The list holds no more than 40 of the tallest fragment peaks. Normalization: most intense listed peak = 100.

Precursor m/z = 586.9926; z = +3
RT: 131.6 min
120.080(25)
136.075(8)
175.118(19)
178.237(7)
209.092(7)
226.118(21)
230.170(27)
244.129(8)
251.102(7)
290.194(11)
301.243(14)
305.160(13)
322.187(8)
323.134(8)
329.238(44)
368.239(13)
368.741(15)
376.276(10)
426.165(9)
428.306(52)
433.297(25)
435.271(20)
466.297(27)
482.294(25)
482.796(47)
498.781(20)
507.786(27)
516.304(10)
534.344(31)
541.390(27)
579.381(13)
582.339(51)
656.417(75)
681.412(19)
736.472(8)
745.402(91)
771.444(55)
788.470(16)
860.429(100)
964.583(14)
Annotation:
- 120.080: immonium F
- 136.075: immonium Y
- 175.118: y1
- 230.170: whole tag
- 305.160: y2-17
- 322.187: y2
- 426.165: DYF internal
- 435.271: y3
- 498.781: b7-18(2+)
- 507.786: b7(2+)
- 582.339: y4
- 745.402: y5
- 860.429: y6
Possible identities:
  VVLDDK(tmt)DYFLFR	firm
Mods: a TMT 6/10/11-plex tag on K6
Cleavages seen: 6 of 11
Residues the ladder does not order: V1-K6

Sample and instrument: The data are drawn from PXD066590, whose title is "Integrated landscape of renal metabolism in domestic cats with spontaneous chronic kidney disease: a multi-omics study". Sample organism: Felis catus. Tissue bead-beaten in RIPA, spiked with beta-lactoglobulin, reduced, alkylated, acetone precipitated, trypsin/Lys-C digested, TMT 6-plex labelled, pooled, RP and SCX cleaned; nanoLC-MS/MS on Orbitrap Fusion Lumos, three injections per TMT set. Experimental condition: material: kidney medulla. Enzyme used for proteolysis: trypsin. Data were collected on Orbitrap Fusion Lumos.